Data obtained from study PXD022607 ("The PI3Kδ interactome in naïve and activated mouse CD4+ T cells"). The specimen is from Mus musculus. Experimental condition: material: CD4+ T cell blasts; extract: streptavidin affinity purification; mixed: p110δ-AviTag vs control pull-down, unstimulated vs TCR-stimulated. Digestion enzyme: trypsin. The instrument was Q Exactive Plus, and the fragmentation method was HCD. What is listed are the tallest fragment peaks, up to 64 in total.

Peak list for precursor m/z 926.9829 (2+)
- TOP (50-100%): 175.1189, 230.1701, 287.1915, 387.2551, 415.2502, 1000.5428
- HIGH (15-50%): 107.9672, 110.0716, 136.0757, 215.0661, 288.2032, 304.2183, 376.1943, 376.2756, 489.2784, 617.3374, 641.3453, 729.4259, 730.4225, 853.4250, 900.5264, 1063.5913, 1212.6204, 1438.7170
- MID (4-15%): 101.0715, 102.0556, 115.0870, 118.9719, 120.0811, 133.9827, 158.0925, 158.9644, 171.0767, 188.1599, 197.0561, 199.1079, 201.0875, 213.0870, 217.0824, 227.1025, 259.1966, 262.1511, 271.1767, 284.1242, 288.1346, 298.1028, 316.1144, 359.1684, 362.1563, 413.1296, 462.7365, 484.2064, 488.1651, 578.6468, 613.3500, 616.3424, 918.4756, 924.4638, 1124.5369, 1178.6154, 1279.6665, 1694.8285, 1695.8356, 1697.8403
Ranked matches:
1) [TMT6plex]-GQPEPDAAELAQELR 0.99
Calculated monoisotopic mass: 1851.9529 Da
Error: -0.9 ppm
Share of listed intensity explained: 61%
Taxon: Mus musculus
Interpreted peaks: 175.1189 [y1], 288.2032 [y2], 616.3424 [y5], 729.4259 [y6], 1000.5428 [y9], 1212.6204 [y11], 1438.7170 [y13], 287.1915 [b1], 415.2502 [b2], 641.3453 [b4], 853.4250 [b6], 924.4638 [b7], 1124.5369 [b9], 158.0925 [y1-NH3], 271.1767 [y2-NH3], 259.1966 [a1], 387.2551 [a2], 613.3500 [a4], 918.4756 [p-NH3^2], 199.1079 [PE-CO internal], 201.0875 [AE internal], 213.0870 [PD internal], 227.1025 [PE internal], 284.1242 [PDA internal], 484.2064 [PDAAE internal], 101.0715 [imm(Q)], 102.0556 [imm(E)], 230.1701 [tag ion]